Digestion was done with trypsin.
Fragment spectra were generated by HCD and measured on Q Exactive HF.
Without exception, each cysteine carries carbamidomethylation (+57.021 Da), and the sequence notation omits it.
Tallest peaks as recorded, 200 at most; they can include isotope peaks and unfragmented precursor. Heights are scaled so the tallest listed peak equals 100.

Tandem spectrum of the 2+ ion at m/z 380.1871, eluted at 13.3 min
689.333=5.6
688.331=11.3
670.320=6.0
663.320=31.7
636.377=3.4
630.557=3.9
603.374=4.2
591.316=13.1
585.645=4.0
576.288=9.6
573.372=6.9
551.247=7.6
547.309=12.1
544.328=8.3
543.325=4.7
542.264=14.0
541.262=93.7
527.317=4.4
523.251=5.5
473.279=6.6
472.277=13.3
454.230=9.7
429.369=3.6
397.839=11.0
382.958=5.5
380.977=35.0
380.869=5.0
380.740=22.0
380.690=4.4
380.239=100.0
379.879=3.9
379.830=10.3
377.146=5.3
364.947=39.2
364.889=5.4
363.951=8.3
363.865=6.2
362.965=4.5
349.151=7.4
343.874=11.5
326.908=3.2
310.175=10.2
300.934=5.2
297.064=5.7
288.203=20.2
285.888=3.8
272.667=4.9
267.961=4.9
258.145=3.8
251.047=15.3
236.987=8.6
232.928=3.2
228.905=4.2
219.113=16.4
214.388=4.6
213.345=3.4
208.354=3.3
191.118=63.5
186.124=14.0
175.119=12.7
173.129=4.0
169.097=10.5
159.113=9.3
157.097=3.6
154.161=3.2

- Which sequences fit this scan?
  AFSGSYK 0.90

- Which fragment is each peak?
  191.118 is a2; 219.113 is b2; 310.175 is y2; 454.230 is y4; 523.251 is y5-H2O; 541.262 is y5; 542.264 is y5 isotope; 670.320 is y6-H2O; 688.331 is y6; 689.333 is y6 isotope

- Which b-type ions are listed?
  b2.

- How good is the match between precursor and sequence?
  The calculated m/z comes out at 380.1872, for an error of -0.3 ppm.

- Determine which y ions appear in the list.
  y2, y4, y5 and y6.